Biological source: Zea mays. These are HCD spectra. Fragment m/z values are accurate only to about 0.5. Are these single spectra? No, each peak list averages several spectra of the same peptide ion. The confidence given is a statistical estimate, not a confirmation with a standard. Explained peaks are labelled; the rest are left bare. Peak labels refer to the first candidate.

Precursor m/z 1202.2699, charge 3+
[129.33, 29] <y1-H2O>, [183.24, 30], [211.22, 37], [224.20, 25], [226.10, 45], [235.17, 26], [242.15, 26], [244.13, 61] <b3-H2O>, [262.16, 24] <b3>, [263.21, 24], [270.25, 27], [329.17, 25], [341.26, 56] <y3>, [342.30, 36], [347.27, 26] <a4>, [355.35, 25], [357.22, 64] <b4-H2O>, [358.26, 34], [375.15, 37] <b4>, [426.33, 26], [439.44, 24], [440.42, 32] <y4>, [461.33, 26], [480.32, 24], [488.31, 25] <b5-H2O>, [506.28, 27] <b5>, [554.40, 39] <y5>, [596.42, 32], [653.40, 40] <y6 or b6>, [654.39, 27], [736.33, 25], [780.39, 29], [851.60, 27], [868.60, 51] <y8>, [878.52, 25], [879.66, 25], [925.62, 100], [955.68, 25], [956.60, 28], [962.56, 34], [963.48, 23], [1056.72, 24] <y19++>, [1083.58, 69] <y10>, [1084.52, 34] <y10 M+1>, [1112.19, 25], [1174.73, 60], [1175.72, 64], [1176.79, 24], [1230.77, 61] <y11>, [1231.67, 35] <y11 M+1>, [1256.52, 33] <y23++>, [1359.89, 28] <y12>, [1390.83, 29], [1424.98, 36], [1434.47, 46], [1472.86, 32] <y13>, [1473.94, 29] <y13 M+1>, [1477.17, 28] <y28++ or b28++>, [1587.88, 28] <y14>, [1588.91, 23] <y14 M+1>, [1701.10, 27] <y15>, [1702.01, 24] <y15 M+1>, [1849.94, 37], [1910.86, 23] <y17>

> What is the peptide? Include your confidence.
1. SSSLMFSPGSISVNVNSPLLDLEFSQSQVNVHGK	99%

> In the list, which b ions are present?
b3, b4 and b5.

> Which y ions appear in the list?
y3, y4, y5, y8, y10, y11, y12, y13, y14, y15, y17, y19 and y23.

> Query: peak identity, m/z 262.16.
m/z 262.16 is labelled b3, which refers to the first 3 residues (SSS), charge 1+.